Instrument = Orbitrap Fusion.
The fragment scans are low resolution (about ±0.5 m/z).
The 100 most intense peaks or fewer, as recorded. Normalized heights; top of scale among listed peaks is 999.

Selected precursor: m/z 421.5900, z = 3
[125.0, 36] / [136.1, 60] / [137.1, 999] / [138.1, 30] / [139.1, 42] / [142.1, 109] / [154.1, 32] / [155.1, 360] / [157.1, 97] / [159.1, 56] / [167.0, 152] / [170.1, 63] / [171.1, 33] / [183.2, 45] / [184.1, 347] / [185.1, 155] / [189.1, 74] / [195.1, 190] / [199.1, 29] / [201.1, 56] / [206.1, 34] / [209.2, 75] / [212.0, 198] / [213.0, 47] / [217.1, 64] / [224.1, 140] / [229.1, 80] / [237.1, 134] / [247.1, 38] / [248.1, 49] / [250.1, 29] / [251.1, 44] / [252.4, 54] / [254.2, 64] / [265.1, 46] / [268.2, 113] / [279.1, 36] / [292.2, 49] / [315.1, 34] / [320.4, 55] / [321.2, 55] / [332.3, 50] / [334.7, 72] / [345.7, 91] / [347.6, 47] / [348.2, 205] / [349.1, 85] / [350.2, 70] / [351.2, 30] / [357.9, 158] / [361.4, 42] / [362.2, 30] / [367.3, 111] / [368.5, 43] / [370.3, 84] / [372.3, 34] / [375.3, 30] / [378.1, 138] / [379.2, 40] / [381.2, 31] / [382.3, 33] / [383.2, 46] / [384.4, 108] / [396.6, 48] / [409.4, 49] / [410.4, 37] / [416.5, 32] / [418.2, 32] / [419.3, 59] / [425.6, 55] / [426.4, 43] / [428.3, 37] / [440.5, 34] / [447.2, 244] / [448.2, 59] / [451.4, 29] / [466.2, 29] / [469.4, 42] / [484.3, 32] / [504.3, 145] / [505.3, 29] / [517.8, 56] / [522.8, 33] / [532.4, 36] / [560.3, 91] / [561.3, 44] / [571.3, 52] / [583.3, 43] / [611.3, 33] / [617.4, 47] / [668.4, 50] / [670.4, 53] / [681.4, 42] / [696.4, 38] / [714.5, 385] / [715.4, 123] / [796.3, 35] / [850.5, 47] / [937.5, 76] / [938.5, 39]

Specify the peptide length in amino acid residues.
Peptide length = 11 residues.

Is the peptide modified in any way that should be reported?
Yes, it is modified: a heavy SILAC label on K5 and a heavy SILAC label on K11.

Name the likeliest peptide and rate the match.
NNPSK[Label:13C(6)15N(2)]PLHVIK[Label:13C(6)15N(2)] 0.99

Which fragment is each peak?
137.1 y1-18 | 714.5 y6 | 155.1 y1 | 184.1 y3^2 | 212.0 b2-17 | 357.9 y6^2 | 504.3 y4 | 715.4 y6+i | 268.2 y2 | 367.3 y3 | 345.7 y9^3 | 370.3 b10^3 | 229.1 b2 | 937.5 y8 | 201.1 a2 | 517.8 y9^2 | 850.5 y7 | 617.4 y5 | 938.5 y8+i | 505.3 y4+i

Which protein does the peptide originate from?
WD repeat-containing protein 1 (WDR1, O75083), residues 307 to 317.

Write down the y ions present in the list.
y1, y2, y3, y4, y5, y6, y7, y8 and y9.

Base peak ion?
For m/z 137.1, the assignment is y1-18: the last residue (K), charge 1+ after loss of water.